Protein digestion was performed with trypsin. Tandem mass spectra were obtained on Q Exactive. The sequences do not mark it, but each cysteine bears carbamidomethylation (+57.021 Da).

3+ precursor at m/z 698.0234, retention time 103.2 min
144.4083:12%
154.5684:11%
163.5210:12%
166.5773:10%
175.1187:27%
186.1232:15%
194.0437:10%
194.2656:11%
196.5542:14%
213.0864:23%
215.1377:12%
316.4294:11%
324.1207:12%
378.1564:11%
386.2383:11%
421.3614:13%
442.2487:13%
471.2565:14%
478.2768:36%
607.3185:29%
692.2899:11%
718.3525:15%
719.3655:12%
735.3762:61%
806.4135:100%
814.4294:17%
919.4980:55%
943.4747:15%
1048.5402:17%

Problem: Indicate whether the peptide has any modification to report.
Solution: No reportable modification.

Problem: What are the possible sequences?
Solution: LGKVDATEETELAQEFGVR [99%]

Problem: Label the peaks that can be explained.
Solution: 175.12 (y1+), 478.28 (y4+), 607.32 (y5+), 735.38 (y6+), 806.41 (y7+), 919.50 (y8+), 1048.54 (y9+), 814.43 (b8+), 943.47 (b9+), 718.35 (y6-NH3+), 186.12 (int. GK)

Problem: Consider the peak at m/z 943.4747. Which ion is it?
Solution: m/z 943.4747 = b9+; the first 9 residues (LGKVDATEE), charge 1+.

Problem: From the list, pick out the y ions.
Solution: y1, y4, y5, y6, y7, y8 and y9.